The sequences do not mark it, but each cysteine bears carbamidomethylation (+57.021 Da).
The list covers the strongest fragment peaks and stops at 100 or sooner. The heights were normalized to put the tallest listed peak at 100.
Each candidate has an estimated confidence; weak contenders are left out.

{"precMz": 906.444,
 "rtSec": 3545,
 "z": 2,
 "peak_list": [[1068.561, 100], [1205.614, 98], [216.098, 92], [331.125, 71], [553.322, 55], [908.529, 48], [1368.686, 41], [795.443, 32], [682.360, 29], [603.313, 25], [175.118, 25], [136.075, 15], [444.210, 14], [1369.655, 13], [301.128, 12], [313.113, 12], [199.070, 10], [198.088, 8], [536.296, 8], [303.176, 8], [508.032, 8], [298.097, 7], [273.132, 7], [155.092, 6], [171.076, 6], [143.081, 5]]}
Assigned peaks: {"175.118": "y1", "303.176": "y2", "553.322": "y4", "682.360": "y5", "795.443": "y6", "908.529": "y7", "1068.561": "y8", "1205.614": "y9", "603.313": "y9(2+)", "1368.686": "y10", "216.098": "b2", "331.125": "b3", "444.210": "b4", "536.296": "y4-NH3", "198.088": "b2-H2O", "199.070": "b2-NH3", "313.113": "b3-H2O", "273.132": "int YH-CO", "298.097": "int HC", "301.128": "int YH", "136.075": "immonium Y"}
Candidate: NTDLYHCLLEHLQR
Conf.: almost certain, 99%
PTMs: only the fixed ones; Formula: C78H122N24O24S; Monoisotopic mass: 1810.8785 Da; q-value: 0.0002; Organism: Homo sapiens; Observed mass: 1810.873 Da; Order taken from the database: N1-T2, H11-L12

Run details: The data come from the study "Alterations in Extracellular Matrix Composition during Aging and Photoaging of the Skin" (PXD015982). organism=Homo sapiens. For digestion, trypsin was used. Note that the instrument was LTQ Orbitrap Velos.